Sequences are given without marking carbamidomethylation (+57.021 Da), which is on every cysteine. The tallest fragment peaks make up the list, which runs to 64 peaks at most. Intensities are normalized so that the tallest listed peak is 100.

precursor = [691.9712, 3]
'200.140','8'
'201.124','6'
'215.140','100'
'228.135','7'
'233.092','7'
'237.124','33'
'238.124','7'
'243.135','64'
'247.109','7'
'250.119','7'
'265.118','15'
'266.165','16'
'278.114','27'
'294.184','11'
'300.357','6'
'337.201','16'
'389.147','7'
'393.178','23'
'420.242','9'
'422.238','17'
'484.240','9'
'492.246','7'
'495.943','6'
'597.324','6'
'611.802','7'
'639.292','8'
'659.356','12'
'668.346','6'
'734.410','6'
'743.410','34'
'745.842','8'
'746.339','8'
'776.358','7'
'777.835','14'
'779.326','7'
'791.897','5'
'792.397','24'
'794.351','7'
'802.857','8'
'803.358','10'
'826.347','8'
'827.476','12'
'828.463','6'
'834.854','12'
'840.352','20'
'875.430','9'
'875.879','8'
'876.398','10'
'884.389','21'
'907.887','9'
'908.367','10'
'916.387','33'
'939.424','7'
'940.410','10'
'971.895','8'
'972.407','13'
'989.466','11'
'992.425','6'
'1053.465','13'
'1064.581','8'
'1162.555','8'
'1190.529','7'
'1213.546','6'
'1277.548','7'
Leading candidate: LEYNYNSHNVY(ph)IM(ox)ADK(+4)
Est. probability: 0.99
Modifications: phosphorylation on Y11, oxidation on M13 and a SILAC label on K16; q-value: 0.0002; From protein: Green fluorescent protein (GFP, P42212); Position in protein: 141-156; Species: Aequorea victoria; Measured neutral mass: 2072.892 Da; Stretches of unproven order: L1-E2, Y5-N6, D15-K16
Peak labels:
'200.140','8' n/a
'201.124','6' n/a
'215.140','100' a2
'228.135','7' n/a
'233.092','7' n/a
'237.124','33' n/a
'238.124','7' n/a
'243.135','64' b2
'247.109','7' n/a
'250.119','7' YN-CO internal
'265.118','15' n/a
'266.165','16' y2
'278.114','27' YN internal
'294.184','11' n/a
'300.357','6' n/a
'337.201','16' y3
'389.147','7' n/a
'393.178','23' n/a
'420.242','9' y4-CH4SO
'422.238','17' n/a
'484.240','9' y4
'492.246','7' n/a
'495.943','6' n/a
'597.324','6' y5
'611.802','7' n/a
'639.292','8' y10^2
'659.356','12' n/a
'668.346','6' n/a
'734.410','6' n/a
'743.410','34' n/a
'745.842','8' n/a
'746.339','8' n/a
'776.358','7' y6-CH4SO
'777.835','14' y12^2
'779.326','7' b6-H2O
'791.897','5' n/a
'792.397','24' n/a
'794.351','7' n/a
'802.857','8' y13-CH4SO^2
'803.358','10' y13-CH4SO^2+i
'826.347','8' y13-NH3^2
'827.476','12' n/a
'828.463','6' n/a
'834.854','12' y13^2
'840.352','20' y6
'875.430','9' n/a
'875.879','8' n/a
'876.398','10' n/a
'884.389','21' b7
'907.887','9' y14-NH3^2
'908.367','10' n/a
'916.387','33' y14^2
'939.424','7' y7
'940.410','10' n/a
'971.895','8' y15-H2O^2
'972.407','13' y15-NH3^2
'989.466','11' y8-CH4SO
'992.425','6' n/a
'1053.465','13' y8
'1064.581','8' n/a
'1162.555','8' n/a
'1190.529','7' y9
'1213.546','6' n/a
'1277.548','7' y10

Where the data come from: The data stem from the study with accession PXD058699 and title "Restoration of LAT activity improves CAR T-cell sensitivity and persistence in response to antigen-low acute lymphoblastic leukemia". Sample origin: Homo sapiens. The sample: strain: Jurkat (CD22BBz CAR clone) co-incubated with NALM6; material: cells; time: 15 min co-incubation; extract: phosphopeptides (TiO2 and Fe-NTA enrichment); fraction: high pH fraction 11. The protease used was trypsin. Instrument and fragmentation method: Q Exactive HF-X, HCD.